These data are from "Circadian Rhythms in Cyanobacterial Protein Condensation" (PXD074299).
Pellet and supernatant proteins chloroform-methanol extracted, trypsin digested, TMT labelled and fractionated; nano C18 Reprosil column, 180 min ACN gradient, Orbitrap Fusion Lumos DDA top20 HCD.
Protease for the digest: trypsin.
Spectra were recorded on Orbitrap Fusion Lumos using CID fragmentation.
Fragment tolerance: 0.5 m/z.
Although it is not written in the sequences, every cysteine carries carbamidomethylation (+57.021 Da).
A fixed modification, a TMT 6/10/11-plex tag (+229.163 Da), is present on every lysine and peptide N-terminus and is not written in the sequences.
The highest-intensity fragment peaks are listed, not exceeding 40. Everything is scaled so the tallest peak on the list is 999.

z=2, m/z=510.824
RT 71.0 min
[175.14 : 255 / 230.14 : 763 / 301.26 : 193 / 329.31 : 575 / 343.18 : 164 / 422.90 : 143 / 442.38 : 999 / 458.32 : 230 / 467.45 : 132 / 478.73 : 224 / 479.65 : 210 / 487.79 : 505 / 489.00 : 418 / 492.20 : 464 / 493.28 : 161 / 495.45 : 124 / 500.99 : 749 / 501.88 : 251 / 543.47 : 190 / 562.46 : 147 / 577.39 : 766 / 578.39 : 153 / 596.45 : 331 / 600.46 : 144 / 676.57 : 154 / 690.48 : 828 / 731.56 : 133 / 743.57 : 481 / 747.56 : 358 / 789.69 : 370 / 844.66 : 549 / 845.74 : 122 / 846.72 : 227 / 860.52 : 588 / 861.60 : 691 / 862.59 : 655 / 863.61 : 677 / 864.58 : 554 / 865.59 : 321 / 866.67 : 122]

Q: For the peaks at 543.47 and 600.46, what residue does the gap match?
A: Gap: 56.99 | Match: glycine (G) | Residue mass: 57.02

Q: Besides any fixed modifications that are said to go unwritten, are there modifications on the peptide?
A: No, none.

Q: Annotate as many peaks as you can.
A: 175.14 [y1+], 543.47 [b3+], 577.39 [y5+], 578.39 [y5+ iso1], 600.46 [b4+], 690.48 [y6+], 747.56 [b5+], 846.72 [b6+]

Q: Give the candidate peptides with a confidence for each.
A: TLVGFVR
Estimated probability: 0.99